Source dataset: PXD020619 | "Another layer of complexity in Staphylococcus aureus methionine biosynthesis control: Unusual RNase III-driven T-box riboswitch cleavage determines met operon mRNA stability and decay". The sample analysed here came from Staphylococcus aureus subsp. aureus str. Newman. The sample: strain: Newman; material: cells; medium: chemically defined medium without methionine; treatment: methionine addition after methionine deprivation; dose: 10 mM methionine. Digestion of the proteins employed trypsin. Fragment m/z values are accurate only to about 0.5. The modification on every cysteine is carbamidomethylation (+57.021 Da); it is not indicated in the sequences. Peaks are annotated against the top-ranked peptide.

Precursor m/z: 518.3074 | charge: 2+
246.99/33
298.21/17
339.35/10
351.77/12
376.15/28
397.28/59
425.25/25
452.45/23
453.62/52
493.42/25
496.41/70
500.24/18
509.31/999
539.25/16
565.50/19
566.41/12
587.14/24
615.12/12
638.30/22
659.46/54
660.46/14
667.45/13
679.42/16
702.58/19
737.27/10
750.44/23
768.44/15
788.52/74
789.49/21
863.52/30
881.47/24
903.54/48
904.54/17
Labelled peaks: 452.45 [y4], 881.47 [b8], 750.44 [b7-H2O], 863.52 [b8-H2O], 509.31 [parent-H2O++]
Match: EGFHILAIK(+8.01)
Certainty: 0.99
Modifications: a heavy SILAC label on K9 | Elemental formula: C43[13C]6H78N10[15N]2O12 | Precursor mass error: -0.2 ppm | Cleavages seen: 2 of 8 | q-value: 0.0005 | From protein: Pyruvate carboxylase (pycA, A0A0H3JRU9) | Protein positions: 704-712 | Neutral mass: 1034.600 Da